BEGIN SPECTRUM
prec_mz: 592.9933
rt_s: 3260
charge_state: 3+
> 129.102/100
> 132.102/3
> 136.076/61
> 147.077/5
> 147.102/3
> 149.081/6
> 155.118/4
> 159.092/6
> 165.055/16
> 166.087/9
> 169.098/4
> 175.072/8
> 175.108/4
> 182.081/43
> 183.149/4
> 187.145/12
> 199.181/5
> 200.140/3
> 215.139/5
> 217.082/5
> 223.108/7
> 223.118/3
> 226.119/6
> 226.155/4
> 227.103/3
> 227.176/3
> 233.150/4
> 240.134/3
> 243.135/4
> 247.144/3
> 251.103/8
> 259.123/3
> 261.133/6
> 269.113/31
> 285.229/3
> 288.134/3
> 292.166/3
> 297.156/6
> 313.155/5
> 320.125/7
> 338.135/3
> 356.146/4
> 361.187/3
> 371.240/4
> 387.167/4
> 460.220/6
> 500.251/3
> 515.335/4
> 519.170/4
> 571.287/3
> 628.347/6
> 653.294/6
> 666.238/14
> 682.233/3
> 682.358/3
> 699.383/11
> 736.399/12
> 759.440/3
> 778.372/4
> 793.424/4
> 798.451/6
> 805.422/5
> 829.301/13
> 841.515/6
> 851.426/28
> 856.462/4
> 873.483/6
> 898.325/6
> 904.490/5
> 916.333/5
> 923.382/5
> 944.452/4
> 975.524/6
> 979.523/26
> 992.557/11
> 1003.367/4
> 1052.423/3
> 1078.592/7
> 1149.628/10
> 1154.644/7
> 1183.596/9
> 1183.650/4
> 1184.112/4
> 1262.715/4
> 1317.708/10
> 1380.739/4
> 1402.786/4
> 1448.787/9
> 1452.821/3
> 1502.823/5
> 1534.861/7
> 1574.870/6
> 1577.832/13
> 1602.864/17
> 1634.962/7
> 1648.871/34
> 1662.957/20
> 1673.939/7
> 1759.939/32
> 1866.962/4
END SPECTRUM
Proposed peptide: KAEWLAVKDERLYVG [high, 99%]
Elemental formula: C82H129N21O23; Calculated monoisotopic mass: 1775.9570 Da; Precursor mass error: +0.6 ppm; Share of listed intensity explained: 31%; Backbone bonds with an ion: 10 of 14; Source protein: Soluble calcium-activated nucleotidase 1 (CANT1, Q8WVQ1); Taxon: Homo sapiens; Precursor neutral mass: 1775.958 Da
Explained peaks: imm(Y) (136.076), y14 (1648.871), y7 (851.426), y8 (979.523), b13 (1602.864), y13 (1577.832), y6 (736.399), b6 (699.383), y10 (1149.628), y12 (1448.787), y9 (1078.592), a13 (1574.870), b7 (798.451), b5 (628.347), imm(W) (159.092), int(AEW) (387.167), y11 (1262.715), b13-NH3^2 (793.424), y2 (175.108), b6-NH3 (682.358), b2 (200.140), int(AEWL) (500.251)
Likely interfering peptide: KIKYPENFF/2 at m/z 593.32, with y1 (166.087), y2 (313.155), y5 (653.294), b6 (759.440), b7 (873.483), y7 (944.452)

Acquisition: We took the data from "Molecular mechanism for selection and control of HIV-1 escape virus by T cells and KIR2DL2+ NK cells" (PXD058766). Organisms in this study: Homo sapiens and Human immunodeficiency virus 1. Sample conditions: strain: CD4.221-C*12:02; material: B lymphoblastoid cells; treatment: HIV-1 NL4-3 PolV472A infection; genotype: virus Pol V472A mutant; time: 3 days post infection; extract: HLA class I peptides (W6/32 immunoprecipitation); fraction: even fraction pool. No protease was added before measurement. Acquired on Q Exactive HF.